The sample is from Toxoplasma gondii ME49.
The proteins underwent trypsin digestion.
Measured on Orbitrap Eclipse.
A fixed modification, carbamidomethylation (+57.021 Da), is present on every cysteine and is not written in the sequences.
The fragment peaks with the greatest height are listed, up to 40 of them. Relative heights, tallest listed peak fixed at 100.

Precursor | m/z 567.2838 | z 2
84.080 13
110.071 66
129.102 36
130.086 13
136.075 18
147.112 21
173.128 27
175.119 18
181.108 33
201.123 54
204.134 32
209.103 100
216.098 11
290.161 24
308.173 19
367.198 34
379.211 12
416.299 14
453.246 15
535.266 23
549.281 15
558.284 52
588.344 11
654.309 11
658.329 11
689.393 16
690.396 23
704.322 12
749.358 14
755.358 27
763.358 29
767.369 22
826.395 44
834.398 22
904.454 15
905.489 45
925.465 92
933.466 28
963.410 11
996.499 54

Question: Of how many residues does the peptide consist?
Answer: 11 residues in total.

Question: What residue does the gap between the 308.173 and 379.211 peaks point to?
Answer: Subtraction gives 71.038, which matches the residue mass of alanine (A) (71.037).

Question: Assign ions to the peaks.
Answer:
84.080 imm. K-17
110.071 imm. H
129.102 y1-18
130.086 y1-17
136.075 imm. Y
147.112 y1
181.108 a2
204.134 y2
209.103 b2
290.161 b3-18
308.173 b3
367.198 y3
379.211 b4
558.284 p-18^2
654.309 y6
749.358 b8-18
755.358 y7
767.369 b8
826.395 y8
925.465 y9
996.499 y10

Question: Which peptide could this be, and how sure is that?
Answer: HAVATGTEYGK
Match confidence: 0.99

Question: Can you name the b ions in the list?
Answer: b2, b3, b4 and b8.